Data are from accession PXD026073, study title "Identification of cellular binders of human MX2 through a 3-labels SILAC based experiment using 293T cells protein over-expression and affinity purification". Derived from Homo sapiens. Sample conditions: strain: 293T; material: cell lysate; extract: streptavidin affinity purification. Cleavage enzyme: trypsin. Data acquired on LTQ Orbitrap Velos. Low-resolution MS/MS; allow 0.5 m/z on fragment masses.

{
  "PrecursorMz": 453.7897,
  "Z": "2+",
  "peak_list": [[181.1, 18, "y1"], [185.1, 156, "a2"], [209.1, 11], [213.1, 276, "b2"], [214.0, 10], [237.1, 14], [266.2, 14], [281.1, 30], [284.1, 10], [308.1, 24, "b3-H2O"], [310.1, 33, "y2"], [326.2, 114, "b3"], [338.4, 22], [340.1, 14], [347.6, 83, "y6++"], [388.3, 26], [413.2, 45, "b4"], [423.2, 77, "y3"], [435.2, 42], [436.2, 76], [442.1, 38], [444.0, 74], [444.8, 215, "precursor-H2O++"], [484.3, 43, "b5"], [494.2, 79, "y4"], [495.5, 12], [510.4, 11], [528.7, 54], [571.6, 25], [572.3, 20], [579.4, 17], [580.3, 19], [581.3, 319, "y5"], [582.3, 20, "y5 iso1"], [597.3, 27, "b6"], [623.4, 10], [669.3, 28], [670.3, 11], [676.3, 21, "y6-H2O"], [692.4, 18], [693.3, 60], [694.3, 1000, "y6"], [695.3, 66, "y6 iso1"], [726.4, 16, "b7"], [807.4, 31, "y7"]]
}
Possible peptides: {"VLLSALER(+6)": "secure"}
Molecular formula: C34[13C]6H73N11O12
Explained intensity: 80%
Cleavages seen: 7 of 7
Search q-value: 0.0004
Source protein: C-1-tetrahydrofolate synthase, cytoplasmic (MTHFD1, P11586)
Location: 355-362
Order not shown by the fragments: none